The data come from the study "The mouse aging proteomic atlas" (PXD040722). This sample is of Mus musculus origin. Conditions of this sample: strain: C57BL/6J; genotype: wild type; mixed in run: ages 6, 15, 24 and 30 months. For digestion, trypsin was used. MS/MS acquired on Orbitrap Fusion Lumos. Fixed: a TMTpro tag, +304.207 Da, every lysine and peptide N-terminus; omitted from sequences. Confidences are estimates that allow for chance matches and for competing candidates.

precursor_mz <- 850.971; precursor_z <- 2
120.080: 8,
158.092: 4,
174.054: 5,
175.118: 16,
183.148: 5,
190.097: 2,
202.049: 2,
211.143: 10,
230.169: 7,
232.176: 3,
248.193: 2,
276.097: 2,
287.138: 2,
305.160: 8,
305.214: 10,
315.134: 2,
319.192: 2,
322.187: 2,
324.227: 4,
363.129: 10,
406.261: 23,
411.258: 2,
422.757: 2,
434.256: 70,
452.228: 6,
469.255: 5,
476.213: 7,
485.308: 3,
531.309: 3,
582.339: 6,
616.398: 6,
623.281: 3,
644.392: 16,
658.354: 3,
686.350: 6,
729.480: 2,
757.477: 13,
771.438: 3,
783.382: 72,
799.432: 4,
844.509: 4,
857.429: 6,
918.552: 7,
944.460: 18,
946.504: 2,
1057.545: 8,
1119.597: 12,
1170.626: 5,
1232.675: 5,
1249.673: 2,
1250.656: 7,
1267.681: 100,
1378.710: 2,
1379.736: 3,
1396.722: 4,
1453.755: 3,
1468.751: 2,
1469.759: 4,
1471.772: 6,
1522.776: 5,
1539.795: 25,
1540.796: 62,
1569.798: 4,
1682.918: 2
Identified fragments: 175.118 [y1 +R], 322.187 [y2 +F], 469.255 [y3 +F], 582.339 [y4 +L], 857.429 [y6 +GW[+31.9898]], 944.460 [y7 +S], 1057.545 [y8 +I], 1170.626 [y9 +L], 1267.681 [y10 +P], 434.256 [b1 +E], 531.309 [b2 +P], 644.392 [b3 +L], 757.477 [b4 +I], 844.509 [b5 +S], 1119.597 [b7 +GW[+31.9898]], 1232.675 [b8 +L], 158.092 [y1-NH3], 305.160 [y2-NH3], 452.228 [y3-NH3], 783.382 [y5-NH3], 1249.673 [y10-H2O], 1250.656 [y10-NH3], 406.261 [a1], 616.398 [a3], 729.480 [a4], 183.148 [internal PL-CO], 211.143 [internal PL], 276.097 [internal GW[+31.9898]], 324.227 [internal PLI], 363.129 [internal SGW[+31.9898]], 411.258 [internal PLIS], 476.213 [internal ISGW[+31.9898]], 686.350 [internal PLISGW[+31.9898]], 120.080 [imm F], 305.214 [tag ion]
Peptide matches:
1) EPLISGW[+31.9898]LFFR: 0.90
Share of listed intensity explained: 73%; Bond coverage: 9 of 10; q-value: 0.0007; Precursor neutral mass: 1699.927 Da